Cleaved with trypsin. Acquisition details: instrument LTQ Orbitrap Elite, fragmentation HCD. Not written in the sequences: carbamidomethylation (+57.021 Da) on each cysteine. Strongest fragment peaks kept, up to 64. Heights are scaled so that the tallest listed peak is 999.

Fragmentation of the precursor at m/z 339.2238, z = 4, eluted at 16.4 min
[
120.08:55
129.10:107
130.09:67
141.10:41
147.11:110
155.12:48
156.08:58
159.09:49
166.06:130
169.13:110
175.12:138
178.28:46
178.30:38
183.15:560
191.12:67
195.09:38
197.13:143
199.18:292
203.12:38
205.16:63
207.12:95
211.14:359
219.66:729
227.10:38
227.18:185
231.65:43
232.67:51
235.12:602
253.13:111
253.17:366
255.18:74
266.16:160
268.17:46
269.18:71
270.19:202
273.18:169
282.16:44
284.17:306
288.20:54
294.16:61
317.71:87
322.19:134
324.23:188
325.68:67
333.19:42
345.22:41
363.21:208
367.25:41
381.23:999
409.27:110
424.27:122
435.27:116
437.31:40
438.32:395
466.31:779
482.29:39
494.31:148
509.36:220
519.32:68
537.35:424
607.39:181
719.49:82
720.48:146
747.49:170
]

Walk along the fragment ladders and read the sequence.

The neutral mass calculated from the precursor m/z 339.2238 and charge 4+ is 1352.866 Da.

y ions read from the C-terminal end; the starting point is water plus a proton (19.018):
y1 147.11: +128.09 = K
y2 284.17: +137.06 = H
y3 381.23: +97.06 = P
y4 494.31: +113.08 = L/I
y5 607.39: +113.08 = L/I
y6 720.48: +113.09 = L/I
How far from the last y ion to MH+? 633.39 = a gap (residues unknown)

The b-ion series, read from the N-terminus, with a start of 1.007 (one proton):
b2 270.19: +269.18 = a mass that would fit L/I + R
b3 367.25: +97.06 = P
b4 466.31: +99.06 = V
b5 537.35: +71.04 = A
b7 747.49: +210.14 = a mass that would fit L/I + P

From b 537.35, y 720.48 and the neutral mass: 97.05 = P

So far the sequence reads <gap 269.18>PVAPLLLPHK, with masses in place of the unread parts. L stands for leucine or isoleucine, which have the same mass.

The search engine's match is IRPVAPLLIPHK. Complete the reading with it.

- IR: calculated 269.185, observed 269.18
The peptide's calculated mass is 1352.866 Da.

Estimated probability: 0.99
Annotation: 147.11 (y1 +K), 284.17 (y2 +H), 381.23 (y3 +P), 191.12 (y3++), 494.31 (y4 +I), 607.39 (y5 +L), 720.48 (y6 +L), 409.27 (y7++ +P), 273.18 (y7+++), 270.19 (b2 +IR), 367.25 (b3 +P), 466.31 (b4 +V), 537.35 (b5 +A), 269.18 (b5++), 317.71 (b6++ +P), 747.49 (b7 +L), 129.10 (y1-H2O), 130.09 (y1-NH3), 266.16 (y2-H2O), 363.21 (y3-H2O), 253.17 (b2-NH3), 175.12 (b3-H2O++), 438.32 (a4), 509.36 (a5), 719.49 (a7), 169.13 (int PV-CO), 183.15 (int PL-CO), 197.13 (int PV), 199.18 (int LL-CO), 207.12 (int PH-CO), 211.14 (int PL), 227.18 (int LL), 235.12 (int PH), 268.17 (int PVA), 324.23 (int PLL), 424.27 (int RPVA), 437.31 (int PLLI)